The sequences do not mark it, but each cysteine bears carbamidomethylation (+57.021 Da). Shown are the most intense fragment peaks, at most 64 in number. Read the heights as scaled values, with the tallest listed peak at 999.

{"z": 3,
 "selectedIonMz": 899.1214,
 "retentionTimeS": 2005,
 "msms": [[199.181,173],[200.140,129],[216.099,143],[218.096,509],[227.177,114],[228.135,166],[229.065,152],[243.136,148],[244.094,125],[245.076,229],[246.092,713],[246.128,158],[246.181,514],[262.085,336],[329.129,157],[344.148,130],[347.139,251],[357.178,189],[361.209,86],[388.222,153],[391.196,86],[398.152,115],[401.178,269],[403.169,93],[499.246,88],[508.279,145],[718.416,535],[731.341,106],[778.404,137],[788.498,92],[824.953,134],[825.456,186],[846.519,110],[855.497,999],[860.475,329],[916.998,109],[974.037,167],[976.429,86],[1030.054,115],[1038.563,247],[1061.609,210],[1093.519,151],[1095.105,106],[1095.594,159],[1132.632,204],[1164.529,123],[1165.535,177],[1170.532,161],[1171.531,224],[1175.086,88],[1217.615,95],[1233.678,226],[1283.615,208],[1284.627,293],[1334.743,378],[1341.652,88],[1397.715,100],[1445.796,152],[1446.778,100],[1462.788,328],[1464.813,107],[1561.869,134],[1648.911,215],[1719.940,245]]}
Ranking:
1. NMTCIENIASVQTTATNKPIFDVK: very strong
Modifications: only the fixed ones
Error: +2.5 ppm
Explained intensity: 63%
Backbone bonds with an ion: 19 of 23
Annotation: 200.14 [int. NI-CO], 216.10 [int. TN], 218.10 [a2], 228.14 [int. NI], 229.07 [b2-NH3], 243.14 [int. IE], 244.09 [int. EN], 246.09 [b2], 246.13 [y4-NH3++], 246.18 [y2], 262.09 [int. TC], 329.13 [b3-H2O], 347.14 [b3], 357.18 [int. IEN], 361.21 [y3], 403.17 [int. CIE], 508.28 [y4], 718.42 [y6], 824.95 [y15++], 825.46 [y15++ M+1], 846.52 [y7], 860.48 [y16++], 917.00 [y17++], 974.04 [y18++], 976.43 [b8], 1030.05 [y19-NH3++], 1038.56 [y19++], 1061.61 [y9], 1095.11 [y20++], 1132.63 [y10], 1175.09 [y21++], 1233.68 [y11], 1334.74 [y12], 1462.79 [y13], 1561.87 [y14], 1648.91 [y15], 1719.94 [y16]

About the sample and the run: The digesting enzyme was trypsin. The peptide ions were fragmented by HCD.